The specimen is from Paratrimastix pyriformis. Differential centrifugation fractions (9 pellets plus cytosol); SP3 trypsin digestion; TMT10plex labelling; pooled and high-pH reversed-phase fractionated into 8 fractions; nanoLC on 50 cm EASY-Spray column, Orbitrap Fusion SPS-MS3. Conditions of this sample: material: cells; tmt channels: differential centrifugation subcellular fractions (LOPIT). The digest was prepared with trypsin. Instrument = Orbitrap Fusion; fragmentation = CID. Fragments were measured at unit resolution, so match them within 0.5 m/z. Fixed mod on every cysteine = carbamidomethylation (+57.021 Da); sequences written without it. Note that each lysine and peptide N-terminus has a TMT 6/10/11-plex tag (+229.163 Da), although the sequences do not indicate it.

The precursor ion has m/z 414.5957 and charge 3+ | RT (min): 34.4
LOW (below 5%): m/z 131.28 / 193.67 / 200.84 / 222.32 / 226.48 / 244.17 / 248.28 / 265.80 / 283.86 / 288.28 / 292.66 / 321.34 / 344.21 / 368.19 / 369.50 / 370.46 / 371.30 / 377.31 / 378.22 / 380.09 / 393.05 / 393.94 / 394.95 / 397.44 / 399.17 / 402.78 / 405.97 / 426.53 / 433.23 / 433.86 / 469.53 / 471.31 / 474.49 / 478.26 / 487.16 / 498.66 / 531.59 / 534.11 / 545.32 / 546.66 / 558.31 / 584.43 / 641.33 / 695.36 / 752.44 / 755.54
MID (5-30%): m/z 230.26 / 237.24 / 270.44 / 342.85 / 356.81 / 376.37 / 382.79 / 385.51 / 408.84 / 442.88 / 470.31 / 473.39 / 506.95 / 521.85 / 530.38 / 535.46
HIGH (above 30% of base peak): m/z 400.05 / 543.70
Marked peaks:
y2++ 237.24
b4++ 356.81
y1 376.37
y1 isotope 377.31
b5++ 385.51
precursor-H2O+++ 408.84
b2-NH3 470.31
b2-NH3 isotope 471.31
y2 473.39
y2 isotope 474.49
y3 530.38
b3 584.43
y5 755.54
Proposed peptide: RTPQGPK (very strong, 98%)
PTMs: only the fixed ones; Molecular formula: C49[13C]8H98N14[15N]2O14; Theoretical neutral mass: 1240.7658 Da; Error: -0.4 ppm; Intensity explained: 26%; Cleavages seen: 5 of 6; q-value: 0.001; Taxon: Paratrimastix pyriformis; Observed mass: 1240.765 Da; Specificity: one end was not made by the enzyme